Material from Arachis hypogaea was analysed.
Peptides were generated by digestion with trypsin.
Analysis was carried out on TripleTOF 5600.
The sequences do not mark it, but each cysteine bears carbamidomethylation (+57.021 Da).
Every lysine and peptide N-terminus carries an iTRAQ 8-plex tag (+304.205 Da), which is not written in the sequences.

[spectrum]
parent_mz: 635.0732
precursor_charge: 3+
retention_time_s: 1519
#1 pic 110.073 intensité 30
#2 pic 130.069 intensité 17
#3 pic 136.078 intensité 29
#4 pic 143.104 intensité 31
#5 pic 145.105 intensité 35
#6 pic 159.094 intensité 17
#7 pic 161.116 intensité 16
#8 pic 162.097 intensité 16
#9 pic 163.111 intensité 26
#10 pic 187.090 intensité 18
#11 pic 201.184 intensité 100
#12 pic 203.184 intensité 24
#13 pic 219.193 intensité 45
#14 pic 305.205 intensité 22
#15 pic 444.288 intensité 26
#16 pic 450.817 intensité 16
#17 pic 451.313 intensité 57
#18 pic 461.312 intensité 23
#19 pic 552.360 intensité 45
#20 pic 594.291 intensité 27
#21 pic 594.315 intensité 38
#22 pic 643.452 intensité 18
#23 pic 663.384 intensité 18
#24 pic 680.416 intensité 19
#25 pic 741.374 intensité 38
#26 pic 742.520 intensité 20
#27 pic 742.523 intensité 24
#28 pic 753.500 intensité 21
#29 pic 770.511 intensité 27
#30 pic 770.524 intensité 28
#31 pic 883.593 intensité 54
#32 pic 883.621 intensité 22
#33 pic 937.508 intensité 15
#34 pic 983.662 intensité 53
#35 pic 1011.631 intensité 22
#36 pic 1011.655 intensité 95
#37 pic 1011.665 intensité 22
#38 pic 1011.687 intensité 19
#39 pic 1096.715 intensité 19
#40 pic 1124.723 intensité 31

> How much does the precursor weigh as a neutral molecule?
1902.198 Da = 3 × (m/z − 1.00728).

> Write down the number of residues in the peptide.
It contains 11 residues.

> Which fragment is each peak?
  451.313 y(1)
  461.312 b(1)
  552.360 y(2)
  643.452 a(3)
  663.384 y(3)-NH3
  680.416 y(3)
  742.520 a(4)
  753.500 b(4)-NH3
  770.524 b(4)
  883.593 b(5)
  983.662 a(6)
  1011.665 b(6)
  1124.723 b(7)

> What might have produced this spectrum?
1) RPLVLQLVQTK: 0.99

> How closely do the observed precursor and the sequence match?
The expected m/z is 635.0819, making the error -13.8 ppm.